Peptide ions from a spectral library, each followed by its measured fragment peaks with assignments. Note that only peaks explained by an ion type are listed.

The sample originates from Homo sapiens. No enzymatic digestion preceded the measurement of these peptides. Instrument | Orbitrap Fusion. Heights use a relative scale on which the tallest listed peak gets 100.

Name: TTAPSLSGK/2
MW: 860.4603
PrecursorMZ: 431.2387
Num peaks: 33
129.103 11 y1-H2O+
130.087 45 y1-NH3+
141.103 6 AP-CO internal
145.097 6 TA-CO internal
147.113 7 y1+
155.082 2 TA-H2O internal
169.098 5 AP internal
173.093 3 TA internal
173.129 3 SL-CO internal
175.108 29 a2+
185.093 74 b2-H2O+
186.124 5 y2-H2O+
201.124 4 SL internal
203.103 12 b2+
204.135 11 y2+
256.130 18 b3-H2O+
273.156 3 y3-H2O+
280.166 9 PSL-H2O internal
288.156 2 SLS internal
291.167 44 y3+
298.177 5 PSL internal
369.214 2 APSL internal
385.209 7 PSLS internal
386.240 2 y4-H2O+
404.251 19 y4+
442.231 2 PSLSG internal
473.273 4 y5-H2O+
491.283 34 y5+
570.326 9 y6-H2O+
588.337 100 y6+
641.364 4 y7-H2O+
659.374 37 y7+
760.423 4 y8+
How sure: secure

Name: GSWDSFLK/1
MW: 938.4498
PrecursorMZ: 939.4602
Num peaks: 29
147.113 37 y1+
159.092 100 imm W
203.067 7 DS internal
207.113 14 SF-CO internal
235.108 32 SF internal
242.187 9 y2-H2O+
246.124 7 SW-CO internal
260.197 52 y2+
274.119 20 SW internal
302.114 56 WD internal
331.141 11 b3+
332.125 28 DSF-H2O internal
350.135 20 DSF internal
371.136 25 SWD-H2O internal
389.146 50 SWD internal
407.266 48 y3+
428.158 18 b4-H2O+
446.168 31 b4+
476.179 18 SWDS internal
494.298 78 y4+
515.190 33 b5-H2O+
533.200 32 b5+
609.325 36 y5+
652.273 17 a6+
662.258 37 b6-H2O+
680.270 16 b6+
775.340 11 b7-H2O+
795.406 18 y6+
921.450 19 parent-H2O+
How sure: secure

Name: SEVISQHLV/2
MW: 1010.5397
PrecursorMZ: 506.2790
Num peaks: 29
102.055 4 imm E
110.071 22 imm H
183.113 2 IS-H2O internal
189.087 63 a2+
199.072 2 b2-H2O+
201.124 3 IS internal
213.160 5 y2-H2O+
216.098 3 SQ internal
217.082 100 b2+
223.156 9 HL-CO internal
231.171 2 y2+
251.151 22 HL internal
266.125 4 QH internal
288.156 2 a3+
316.151 20 b3+
335.147 14 SQH-H2O internal
350.219 2 y3-H2O+
353.157 37 SQH internal
368.230 36 y3+
379.210 4 QHL internal
466.242 44 ISQH internal
478.278 4 y4-H2O+
479.262 6 y4-NH3+
496.288 3 y4+
565.311 21 y5-H2O+
583.322 31 y5+
678.395 14 y6-H2O+
696.406 26 y6+
795.477 16 y7+
How sure: secure

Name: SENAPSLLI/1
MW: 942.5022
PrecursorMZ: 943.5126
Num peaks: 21
189.087 8 a2+
217.082 27 b2+
227.176 11 y2-H2O+
245.186 8 y2+
280.166 68 PSL-H2O internal
298.177 100 PSL internal
314.207 7 SLL internal
331.125 47 b3+
374.168 11 a4+
384.152 9 b4-H2O+
385.135 7 b4-NH3+
402.163 42 b4+
411.261 43 PSLL internal
524.345 5 y5-H2O+
542.355 40 y5+
671.336 7 a7+
681.322 13 b7-H2O+
682.303 6 b7-NH3+
699.332 14 b7+
794.409 5 b8-H2O+
812.416 10 b8+
How sure: secure